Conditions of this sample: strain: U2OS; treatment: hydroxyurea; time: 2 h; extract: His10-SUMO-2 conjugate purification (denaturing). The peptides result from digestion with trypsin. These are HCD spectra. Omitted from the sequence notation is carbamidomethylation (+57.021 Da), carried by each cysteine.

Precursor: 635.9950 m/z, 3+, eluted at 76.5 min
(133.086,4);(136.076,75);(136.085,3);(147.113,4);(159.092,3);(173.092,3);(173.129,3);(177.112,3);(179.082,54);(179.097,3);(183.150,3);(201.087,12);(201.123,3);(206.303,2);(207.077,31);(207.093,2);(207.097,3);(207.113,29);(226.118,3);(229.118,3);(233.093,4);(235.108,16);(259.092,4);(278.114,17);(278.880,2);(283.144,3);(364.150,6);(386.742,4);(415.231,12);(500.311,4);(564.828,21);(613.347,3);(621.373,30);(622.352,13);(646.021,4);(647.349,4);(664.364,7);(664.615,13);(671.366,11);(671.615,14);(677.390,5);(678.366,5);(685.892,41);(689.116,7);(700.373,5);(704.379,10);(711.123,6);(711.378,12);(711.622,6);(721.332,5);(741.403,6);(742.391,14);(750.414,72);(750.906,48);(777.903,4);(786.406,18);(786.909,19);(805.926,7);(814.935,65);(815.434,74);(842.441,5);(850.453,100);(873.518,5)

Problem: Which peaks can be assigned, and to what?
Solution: imm Y = 136.08; y1 = 147.11; internal AE-CO = 173.09; a1 = 179.08; internal AE = 201.09; b1 = 207.08; internal EE = 259.09; b2 = 278.11; y6²⁺ = 386.74; y8²⁺ = 500.31; y9²⁺ = 564.83; y10²⁺ = 621.37; y11²⁺ = 685.89; y12-H2O²⁺ = 741.40; y12²⁺ = 750.41; y13-H2O²⁺ = 805.93; y13²⁺ = 814.94; y13²⁺ isotope = 815.43; y14²⁺ = 850.45

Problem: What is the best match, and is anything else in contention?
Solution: [Carbamyl]-YAEEELEQVREALRK [99%]

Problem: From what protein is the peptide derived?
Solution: Stromal interaction molecule 1 (STIM1, Q13586), residues 316 to 330.